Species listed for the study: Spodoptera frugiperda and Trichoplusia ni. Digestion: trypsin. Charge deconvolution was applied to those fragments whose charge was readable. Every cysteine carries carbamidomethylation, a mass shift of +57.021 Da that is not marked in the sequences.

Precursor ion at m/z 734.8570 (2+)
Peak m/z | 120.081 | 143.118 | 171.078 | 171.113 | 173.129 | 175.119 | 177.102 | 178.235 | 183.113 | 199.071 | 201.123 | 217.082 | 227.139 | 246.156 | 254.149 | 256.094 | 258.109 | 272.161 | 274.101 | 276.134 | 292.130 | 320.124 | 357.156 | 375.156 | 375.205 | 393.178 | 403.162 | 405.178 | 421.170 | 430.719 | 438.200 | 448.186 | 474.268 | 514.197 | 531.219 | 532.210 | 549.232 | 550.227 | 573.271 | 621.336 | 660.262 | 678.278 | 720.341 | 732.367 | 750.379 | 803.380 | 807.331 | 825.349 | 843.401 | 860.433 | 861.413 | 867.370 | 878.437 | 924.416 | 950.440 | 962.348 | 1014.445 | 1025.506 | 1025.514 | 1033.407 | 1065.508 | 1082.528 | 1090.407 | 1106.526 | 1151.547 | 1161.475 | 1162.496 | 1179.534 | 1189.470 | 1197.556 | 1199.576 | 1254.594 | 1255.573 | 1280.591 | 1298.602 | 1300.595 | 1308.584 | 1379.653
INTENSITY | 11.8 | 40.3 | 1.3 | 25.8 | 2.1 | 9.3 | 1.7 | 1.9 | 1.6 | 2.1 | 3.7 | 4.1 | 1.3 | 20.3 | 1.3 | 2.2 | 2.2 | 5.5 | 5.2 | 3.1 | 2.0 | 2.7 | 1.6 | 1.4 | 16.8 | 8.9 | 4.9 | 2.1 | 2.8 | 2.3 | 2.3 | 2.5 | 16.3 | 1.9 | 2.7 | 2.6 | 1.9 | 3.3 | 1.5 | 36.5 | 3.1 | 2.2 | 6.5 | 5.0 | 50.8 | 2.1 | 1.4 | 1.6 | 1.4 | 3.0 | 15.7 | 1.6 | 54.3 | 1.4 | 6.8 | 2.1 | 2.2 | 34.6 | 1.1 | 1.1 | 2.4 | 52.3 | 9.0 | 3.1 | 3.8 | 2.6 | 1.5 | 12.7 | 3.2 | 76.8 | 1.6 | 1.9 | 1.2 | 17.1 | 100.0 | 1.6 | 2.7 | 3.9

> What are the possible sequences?
1. AVTN[Deamidated]GFQEFVEAR [99%]

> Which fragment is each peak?
175.119,y1
246.156,y2
474.268,y4
621.336,y5
750.379,y6
878.437,y7
1025.506,y8
1082.528,y9
1197.556,y10
1298.602,y11
171.113,b2
272.161,b3
732.367,y6-H2O
860.433,y7-H2O
861.413,y7-NH3
430.719,y7-H2O^2
1065.508,y9-NH3
1179.534,y10-H2O
1280.591,y11-H2O
1379.653,y12-H2O
254.149,b3-H2O
573.271,b6-H2O
143.118,a2
173.129,VT-CO internal
183.113,VT-H2O internal
199.071,TN[Deamidated]-H2O internal
201.123,VT internal
217.082,TN[Deamidated] internal
256.094,TN[Deamidated]G-H2O internal
258.109,QE internal
274.101,TN[Deamidated]G internal
276.134,FQ internal
320.124,N[Deamidated]GF internal
405.178,FQE internal
421.170,TN[Deamidated]GF internal
448.186,N[Deamidated]GFQ internal
120.081,immonium F